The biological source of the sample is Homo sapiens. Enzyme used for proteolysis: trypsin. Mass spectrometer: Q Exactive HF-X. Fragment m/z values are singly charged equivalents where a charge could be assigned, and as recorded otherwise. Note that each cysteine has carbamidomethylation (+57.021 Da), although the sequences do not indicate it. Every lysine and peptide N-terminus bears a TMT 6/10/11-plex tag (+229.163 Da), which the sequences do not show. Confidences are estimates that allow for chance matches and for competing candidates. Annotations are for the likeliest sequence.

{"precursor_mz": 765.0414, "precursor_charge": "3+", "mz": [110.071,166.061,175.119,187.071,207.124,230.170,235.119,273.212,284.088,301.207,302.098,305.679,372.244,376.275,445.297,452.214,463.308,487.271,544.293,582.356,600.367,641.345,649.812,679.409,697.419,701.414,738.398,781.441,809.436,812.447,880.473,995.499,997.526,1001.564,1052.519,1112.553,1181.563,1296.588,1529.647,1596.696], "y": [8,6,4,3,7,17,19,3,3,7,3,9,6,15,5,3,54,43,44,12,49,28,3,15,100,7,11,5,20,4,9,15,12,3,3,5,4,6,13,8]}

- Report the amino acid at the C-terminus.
  Lysine, i.e. K.

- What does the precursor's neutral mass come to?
  2292.102 Da, where the mass equals 3 times (m/z − 1.00728).

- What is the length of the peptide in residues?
  19 residues.

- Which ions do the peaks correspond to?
  y4	697.419
y2	463.308
y3	600.367
b4	544.293
b3	487.271
b5	641.345
b7	809.436
internal PH	235.119
whole tag	230.170
y4-H2O	679.409
b9	995.499
y1	376.275
y3-H2O	582.356
y7	997.526
b6	738.398
b8	880.473
imm(H)	110.071
b15	1596.696
internal PH-CO	207.124
b1	301.207
b2	372.244
b12	1296.588
y2-H2O	445.297
y8	1112.553
a7	781.441
y5	812.447
b11	1181.563
y10^2+	649.812
internal DGE	302.098
internal AD	187.071
internal DGE-H2O	284.088
internal PPAAD	452.214
b10	1052.519
a1	273.212

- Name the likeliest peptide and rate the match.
  AADGPPAADGEDGQDPHSK
Match confidence: very high, 99%
Other possibilities: none in contention

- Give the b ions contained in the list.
  b1, b2, b3, b4, b5, b6, b7, b8, b9, b10, b11, b12 and b15.

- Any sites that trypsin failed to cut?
  Missed sites: 0.

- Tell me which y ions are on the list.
  y1, y2, y3, y4, y5, y7, y8 and y10.

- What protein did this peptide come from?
  Thioredoxin domain-containing protein 5 (TXNDC5, Q8NBS9), residues 45 to 63.